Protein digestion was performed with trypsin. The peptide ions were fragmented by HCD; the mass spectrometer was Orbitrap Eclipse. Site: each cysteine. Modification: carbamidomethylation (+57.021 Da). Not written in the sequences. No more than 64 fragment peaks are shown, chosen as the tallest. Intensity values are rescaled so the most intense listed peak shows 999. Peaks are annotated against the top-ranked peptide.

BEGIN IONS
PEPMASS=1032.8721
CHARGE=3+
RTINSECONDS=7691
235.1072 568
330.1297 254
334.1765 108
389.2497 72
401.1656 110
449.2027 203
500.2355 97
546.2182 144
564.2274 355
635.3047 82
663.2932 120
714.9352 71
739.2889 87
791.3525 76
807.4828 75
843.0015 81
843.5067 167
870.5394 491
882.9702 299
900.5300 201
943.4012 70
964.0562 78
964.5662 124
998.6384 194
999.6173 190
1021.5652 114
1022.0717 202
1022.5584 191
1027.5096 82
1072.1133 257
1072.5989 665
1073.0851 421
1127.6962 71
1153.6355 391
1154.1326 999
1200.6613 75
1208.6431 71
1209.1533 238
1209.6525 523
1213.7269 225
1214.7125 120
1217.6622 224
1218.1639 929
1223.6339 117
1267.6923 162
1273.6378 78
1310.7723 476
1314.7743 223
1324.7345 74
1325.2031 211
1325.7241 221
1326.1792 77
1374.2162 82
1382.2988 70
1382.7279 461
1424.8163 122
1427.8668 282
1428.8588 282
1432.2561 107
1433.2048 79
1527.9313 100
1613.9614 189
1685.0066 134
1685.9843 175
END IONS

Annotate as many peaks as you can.
389.2497 y3, 870.5394 y8, 998.6384 y9, 1213.7269 y11, 1314.7743 y12, 1427.8668 y13, 1613.9614 y15, 807.4828 y15^2+, 1685.0066 y16, 843.0015 y16^2+, 964.0562 y18^2+, 1021.5652 y19^2+, 1072.1133 y20^2+, 1153.6355 y21^2+, 1217.6622 y22^2+, 235.1072 b2, 334.1765 b3, 449.2027 b4, 564.2274 b5, 663.2932 b6, 791.3525 b7, 1208.6431 y22-H2O^2+, 1209.1533 y22-NH3^2+, 546.2182 b5-H2O, 635.3047 a6, 330.1297 internal VDD, 401.1656 internal AVDD, 964.5662 y18^2+ M+1, 1022.0717 y19^2+ M+1, 1154.1326 y21^2+ M+1, 1209.6525 y22-NH3^2+ M+1, 1428.8588 y13 M+1

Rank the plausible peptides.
{"YAVDDVQYTDEIASVLTSQKPSALLTLR": "99%"}

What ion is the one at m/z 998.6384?
m/z 998.6384, ion y9, the last 9 residues (KPSALLTLR), charge 1+.

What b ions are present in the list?
b2, b3, b4, b5, b6 and b7.